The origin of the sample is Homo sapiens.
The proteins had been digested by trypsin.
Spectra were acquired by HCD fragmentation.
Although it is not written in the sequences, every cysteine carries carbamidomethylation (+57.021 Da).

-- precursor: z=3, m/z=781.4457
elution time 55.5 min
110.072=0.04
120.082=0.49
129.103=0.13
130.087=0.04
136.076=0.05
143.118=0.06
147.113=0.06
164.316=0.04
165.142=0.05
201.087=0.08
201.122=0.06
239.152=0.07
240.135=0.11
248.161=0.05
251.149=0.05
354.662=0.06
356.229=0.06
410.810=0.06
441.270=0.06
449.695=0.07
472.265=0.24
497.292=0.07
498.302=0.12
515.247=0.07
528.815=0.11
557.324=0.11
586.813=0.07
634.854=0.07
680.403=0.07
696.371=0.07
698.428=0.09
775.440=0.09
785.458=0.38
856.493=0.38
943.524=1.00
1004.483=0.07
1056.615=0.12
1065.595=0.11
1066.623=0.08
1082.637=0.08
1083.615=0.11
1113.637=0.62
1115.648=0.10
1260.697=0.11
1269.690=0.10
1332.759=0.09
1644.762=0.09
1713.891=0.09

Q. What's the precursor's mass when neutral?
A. It comes to 2341.315 Da, via (m/z − 1.00728) × 3.

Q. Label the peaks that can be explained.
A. y1+ +K = 147.113, y2+ +T = 248.161, y4+ +HL = 498.302, y7+ +SSL = 785.458, y8+ +A = 856.493, y9+ +S = 943.524, y9++ = 472.265, y10+ +I = 1056.615, y10++ = 528.815, y11+ +G = 1113.637, y11++ = 557.324, y12+ +F = 1260.697, b3+ +QKV = 356.229, b6+ +QLT = 698.428, b10+ = 1082.637, y1-H2O+ = 129.103, y1-NH3+ = 130.087, b2-H2O+ = 239.152, b2-NH3+ = 240.135, b6-H2O+ = 680.403, b9-H2O++ = 497.292, b10-NH3+ = 1065.595, b12-NH3+ = 1269.690, b12-H2O++ = 634.854, b17-H2O+ = 1713.891, p-H2O+++ = 775.440, internal AE = 201.087, internal LH = 251.149, immonium H = 110.072, immonium F = 120.082

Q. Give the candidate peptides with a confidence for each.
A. QKVQLTIAEAFGISASSLHLTK [0.99]